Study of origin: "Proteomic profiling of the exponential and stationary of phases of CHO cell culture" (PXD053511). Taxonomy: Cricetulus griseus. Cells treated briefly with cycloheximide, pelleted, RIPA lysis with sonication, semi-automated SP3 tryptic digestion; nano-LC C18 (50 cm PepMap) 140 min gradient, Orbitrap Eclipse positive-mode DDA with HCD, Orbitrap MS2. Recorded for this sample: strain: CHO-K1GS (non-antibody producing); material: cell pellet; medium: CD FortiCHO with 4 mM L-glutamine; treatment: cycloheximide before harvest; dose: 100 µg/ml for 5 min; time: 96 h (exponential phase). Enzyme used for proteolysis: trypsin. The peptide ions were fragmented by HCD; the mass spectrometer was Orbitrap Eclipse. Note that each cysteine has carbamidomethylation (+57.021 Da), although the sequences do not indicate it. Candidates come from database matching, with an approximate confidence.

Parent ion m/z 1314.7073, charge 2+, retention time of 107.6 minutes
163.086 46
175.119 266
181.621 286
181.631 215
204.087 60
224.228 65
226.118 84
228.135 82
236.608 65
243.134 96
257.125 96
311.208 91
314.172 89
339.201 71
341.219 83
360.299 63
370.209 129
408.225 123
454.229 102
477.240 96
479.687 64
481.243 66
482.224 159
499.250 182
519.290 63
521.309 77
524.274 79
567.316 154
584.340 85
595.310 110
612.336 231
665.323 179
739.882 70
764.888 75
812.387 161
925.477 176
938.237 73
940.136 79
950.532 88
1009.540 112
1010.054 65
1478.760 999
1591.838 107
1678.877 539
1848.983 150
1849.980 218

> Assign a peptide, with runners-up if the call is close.
LEAANLPAGISLPASANLLFSTNSTR
Chance of being right: 0.99

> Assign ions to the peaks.
y1	175.119
y4	477.240
y6	665.323
y7	812.387
y8	925.477
y14	1478.760
y14^2+	739.882
y15	1591.838
y16	1678.877
y18	1848.983
b2	243.134
b3	314.172
b5	499.250
b6	612.336
b10	950.532
b5-H2O	481.243
b5-NH3	482.224
b6-NH3	595.310
a6	584.340
int. PAG	226.118
int. NL	228.135
int. AAN	257.125
int. LPAG	339.201
int. NLL	341.219
int. AANL	370.209
y18 iso1	1849.980

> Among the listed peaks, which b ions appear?
b2, b3, b5, b6 and b10.

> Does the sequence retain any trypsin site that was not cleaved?
No site was missed.

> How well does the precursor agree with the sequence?
Theoretical m/z 1314.7032; mass error +3.1 ppm.